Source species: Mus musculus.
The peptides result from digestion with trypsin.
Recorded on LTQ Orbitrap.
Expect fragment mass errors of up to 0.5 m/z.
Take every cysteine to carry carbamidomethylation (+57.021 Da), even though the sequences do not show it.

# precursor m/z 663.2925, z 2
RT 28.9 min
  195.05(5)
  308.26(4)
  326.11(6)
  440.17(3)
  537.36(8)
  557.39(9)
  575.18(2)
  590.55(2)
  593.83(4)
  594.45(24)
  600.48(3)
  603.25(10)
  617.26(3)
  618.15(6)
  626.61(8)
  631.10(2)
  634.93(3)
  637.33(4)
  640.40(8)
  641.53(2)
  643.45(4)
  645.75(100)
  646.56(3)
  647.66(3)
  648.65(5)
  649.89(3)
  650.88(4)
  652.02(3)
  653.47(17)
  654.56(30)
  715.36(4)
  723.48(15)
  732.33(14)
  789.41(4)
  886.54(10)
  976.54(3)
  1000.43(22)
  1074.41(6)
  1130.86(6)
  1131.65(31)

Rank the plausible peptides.
GHMNYEGPGMAR[+6.0201] (99%)

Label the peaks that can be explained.
195.05 -> b2, 308.26 -> b3-H2O, 326.11 -> b3, 537.36 -> y5, 557.39 -> y10-H2O^2, 575.18 -> a5, 594.45 -> y6, 603.25 -> b5, 634.93 -> y11^2, 654.56 -> precursor-H2O^2, 715.36 -> b6-NH3, 723.48 -> y7, 732.33 -> b6, 789.41 -> b7, 886.54 -> y8 or b8, 1000.43 -> y9, 1074.41 -> b10, 1131.65 -> y10